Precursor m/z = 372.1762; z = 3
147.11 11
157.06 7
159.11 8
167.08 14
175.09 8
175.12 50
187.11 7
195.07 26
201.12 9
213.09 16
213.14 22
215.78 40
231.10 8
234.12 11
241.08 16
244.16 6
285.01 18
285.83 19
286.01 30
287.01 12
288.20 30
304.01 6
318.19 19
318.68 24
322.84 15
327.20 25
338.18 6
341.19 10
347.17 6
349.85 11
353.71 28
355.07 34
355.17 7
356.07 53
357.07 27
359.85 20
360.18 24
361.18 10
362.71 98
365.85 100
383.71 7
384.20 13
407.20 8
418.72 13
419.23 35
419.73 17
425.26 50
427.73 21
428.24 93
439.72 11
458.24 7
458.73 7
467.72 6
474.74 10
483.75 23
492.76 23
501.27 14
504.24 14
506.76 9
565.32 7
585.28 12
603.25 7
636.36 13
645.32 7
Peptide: SDVDLSHGER
Match confidence: probable, 90%
Matched intensity: 6%; Bonds covered: 4 of 9; Observed mass: 1113.507 Da; Stretches of unproven order: S1-V3, D4-L5, S6-H7, G8-E9
What each peak is: 175.12 y1; 361.18 y3; 585.28 y5; 407.20 y7^2+

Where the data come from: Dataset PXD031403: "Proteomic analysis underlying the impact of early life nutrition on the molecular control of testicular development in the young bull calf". Taxon: Bos taurus. Conditions of this sample: material: testes parenchyma. For digestion, trypsin was used. Run on Q Exactive, fragmented with HCD.